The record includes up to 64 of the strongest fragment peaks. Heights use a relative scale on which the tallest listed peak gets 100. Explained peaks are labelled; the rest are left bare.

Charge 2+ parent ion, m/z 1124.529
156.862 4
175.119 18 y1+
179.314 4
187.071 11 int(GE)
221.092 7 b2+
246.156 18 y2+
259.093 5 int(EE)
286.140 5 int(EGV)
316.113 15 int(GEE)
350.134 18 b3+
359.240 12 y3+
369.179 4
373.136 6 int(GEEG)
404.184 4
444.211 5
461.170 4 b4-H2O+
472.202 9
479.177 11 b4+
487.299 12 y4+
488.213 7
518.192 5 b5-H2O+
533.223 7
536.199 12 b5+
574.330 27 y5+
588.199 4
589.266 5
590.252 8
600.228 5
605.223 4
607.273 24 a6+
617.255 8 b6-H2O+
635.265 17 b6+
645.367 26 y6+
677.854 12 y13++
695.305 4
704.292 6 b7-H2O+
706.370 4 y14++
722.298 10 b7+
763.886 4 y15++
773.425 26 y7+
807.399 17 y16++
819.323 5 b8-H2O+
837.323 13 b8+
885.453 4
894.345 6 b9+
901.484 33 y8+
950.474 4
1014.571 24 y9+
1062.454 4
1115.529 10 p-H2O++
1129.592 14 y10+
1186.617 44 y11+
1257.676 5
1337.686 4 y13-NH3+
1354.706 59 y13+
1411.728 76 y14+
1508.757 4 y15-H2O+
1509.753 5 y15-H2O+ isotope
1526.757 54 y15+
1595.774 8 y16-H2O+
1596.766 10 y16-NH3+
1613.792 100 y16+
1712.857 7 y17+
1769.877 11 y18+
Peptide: YGEEGVSN(+0.98)GPAGDIQQASQLAR - near certain
Mods: deamidation on N8
Formula: C93H146N28O37
Calculated mass: 2247.0404 Da
Explained intensity: 90%
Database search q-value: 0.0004
Protein match: ATP-dependent zinc metalloprotease FtsH (ftsH, A1AZV8)
Precursor neutral mass: 2247.043 Da

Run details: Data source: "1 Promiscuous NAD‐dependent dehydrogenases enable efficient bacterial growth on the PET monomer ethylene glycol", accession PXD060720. The sample is from Paracoccus denitrificans SD1. Digestion enzyme: trypsin. Instrument used: Orbitrap Exploris 480. Fragmentation used: HCD.